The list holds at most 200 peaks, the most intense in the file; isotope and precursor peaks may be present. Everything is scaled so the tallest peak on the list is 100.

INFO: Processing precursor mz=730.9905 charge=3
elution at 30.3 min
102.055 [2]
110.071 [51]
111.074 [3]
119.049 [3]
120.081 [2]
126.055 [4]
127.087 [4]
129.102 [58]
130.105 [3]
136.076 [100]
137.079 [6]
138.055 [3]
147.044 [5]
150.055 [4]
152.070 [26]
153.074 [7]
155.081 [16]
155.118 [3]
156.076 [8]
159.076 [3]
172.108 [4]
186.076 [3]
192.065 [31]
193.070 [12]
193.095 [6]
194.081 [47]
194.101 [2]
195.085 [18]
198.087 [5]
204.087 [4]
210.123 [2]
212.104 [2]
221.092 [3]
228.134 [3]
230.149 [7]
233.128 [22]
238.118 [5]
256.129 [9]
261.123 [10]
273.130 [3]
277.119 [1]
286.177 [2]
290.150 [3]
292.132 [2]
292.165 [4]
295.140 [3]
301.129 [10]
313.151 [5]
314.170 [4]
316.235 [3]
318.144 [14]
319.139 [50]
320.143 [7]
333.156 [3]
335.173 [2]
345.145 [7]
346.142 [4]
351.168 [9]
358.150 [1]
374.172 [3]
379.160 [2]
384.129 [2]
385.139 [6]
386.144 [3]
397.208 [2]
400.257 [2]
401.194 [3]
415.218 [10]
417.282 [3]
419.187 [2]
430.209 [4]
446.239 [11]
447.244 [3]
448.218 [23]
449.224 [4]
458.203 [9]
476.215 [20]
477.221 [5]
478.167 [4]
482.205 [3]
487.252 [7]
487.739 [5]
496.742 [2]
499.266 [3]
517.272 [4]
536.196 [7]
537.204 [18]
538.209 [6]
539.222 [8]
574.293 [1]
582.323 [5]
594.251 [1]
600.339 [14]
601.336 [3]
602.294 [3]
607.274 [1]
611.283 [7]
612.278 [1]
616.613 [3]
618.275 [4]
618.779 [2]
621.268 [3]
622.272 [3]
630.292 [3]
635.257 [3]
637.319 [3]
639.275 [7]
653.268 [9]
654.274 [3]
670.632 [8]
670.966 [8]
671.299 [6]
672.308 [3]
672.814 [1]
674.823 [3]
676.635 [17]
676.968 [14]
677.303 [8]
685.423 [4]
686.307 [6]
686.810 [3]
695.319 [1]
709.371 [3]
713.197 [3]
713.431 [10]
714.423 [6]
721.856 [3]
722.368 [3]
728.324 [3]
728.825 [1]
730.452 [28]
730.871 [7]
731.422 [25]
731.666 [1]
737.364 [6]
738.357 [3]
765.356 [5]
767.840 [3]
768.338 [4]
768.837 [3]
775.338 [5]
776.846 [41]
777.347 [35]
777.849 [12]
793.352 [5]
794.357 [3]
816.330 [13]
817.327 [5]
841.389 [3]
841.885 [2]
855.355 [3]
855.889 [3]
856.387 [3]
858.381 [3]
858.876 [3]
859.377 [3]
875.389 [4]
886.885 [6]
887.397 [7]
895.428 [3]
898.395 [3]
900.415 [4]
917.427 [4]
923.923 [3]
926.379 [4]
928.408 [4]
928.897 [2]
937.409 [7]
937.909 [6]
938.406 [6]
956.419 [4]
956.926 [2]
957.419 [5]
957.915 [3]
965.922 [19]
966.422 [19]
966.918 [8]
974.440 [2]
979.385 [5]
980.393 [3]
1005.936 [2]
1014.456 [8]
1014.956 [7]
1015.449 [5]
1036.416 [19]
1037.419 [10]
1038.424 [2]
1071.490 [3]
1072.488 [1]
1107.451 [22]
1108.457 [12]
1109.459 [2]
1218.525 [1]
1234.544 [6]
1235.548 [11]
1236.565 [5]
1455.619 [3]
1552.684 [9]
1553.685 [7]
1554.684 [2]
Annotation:
immonium H 110.071
immonium H isotope 111.074
int PG-CO 127.087
immonium Y 136.076
immonium Y isotope 137.079
int PG 155.081
int GT 159.076
int GY-CO 193.095
int GY 221.092
a2+ 233.128
int PGT-H2O 238.118
int PGT 256.129
b2+ 261.123
a3+ 290.150
int YK 292.165
y2-H2O+ 301.129
int PGTG 313.151
b3+ 318.144
y2+ 319.139
y2+ isotope 320.143
int GYH 358.150
int GTGY 379.160
b4+ 419.187
int PGYK 446.239
int PGYK isotope 447.244
a5+ 448.218
a5+ isotope 449.224
b5-H2O+ 458.203
b5+ 476.215
b5+ isotope 477.221
y3+ 482.205
y4+ 539.222
a6+ 611.283
y10++ 618.275
y10++ isotope 618.779
b6-H2O+ 621.268
b6+ 639.275
y5+ 653.268
y5+ isotope 654.274
y18+++ 676.635
y18+++ isotope 676.968
y18+++ 2nd isotope 677.303
y12++ 728.324
y12++ isotope 728.825
a8+ 765.356
y13-NH3++ 768.338
y13-NH3++ isotope 768.837
b8-H2O+ 775.338
y13++ 776.846
y13++ isotope 777.347
y13++ 2nd isotope 777.849
b8+ 793.352
b8+ isotope 794.357
y6+ 816.330
y6+ isotope 817.327
y14++ 858.381
y14++ isotope 858.876
y14++ 2nd isotope 859.377
y15++ 886.885
b17-NH3++ 928.408
y16-NH3++ 928.897
y16++ 937.409
y16++ isotope 937.909
y16++ 2nd isotope 938.406
b9+ 956.419
y17-NH3++ 957.419
y17-NH3++ isotope 957.915
y17++ 965.922
y17++ isotope 966.422
y17++ 2nd isotope 966.918
y7+ 979.385
y7+ isotope 980.393
y18-NH3++ 1005.936
y18++ 1014.456
y18++ isotope 1014.956
y18++ 2nd isotope 1015.449
y8+ 1036.416
y8+ isotope 1037.419
y8+ 2nd isotope 1038.424
y9+ 1107.451
y9+ isotope 1108.457
y9+ 2nd isotope 1109.459
y10-NH3+ 1218.525
y10+ 1235.548
y12+ 1455.619
y13+ 1552.684
y13+ isotope 1553.685
y13+ 2nd isotope 1554.684
Peptide call: YPGTGYPGYKAGYYNGYHY (secure, 99%)
Mods: none
Calculated mass: 2189.9483 Da
Explained intensity: 57%
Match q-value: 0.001
Organism: Diaphorina citri
Precursor neutral mass: 2189.950 Da
Residues whose order the peaks leave open: H18-Y19

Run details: The sample was taken from Diaphorina citri. Peptides analyzed as is, no protease digest. The peptides were measured on Orbitrap Fusion Lumos.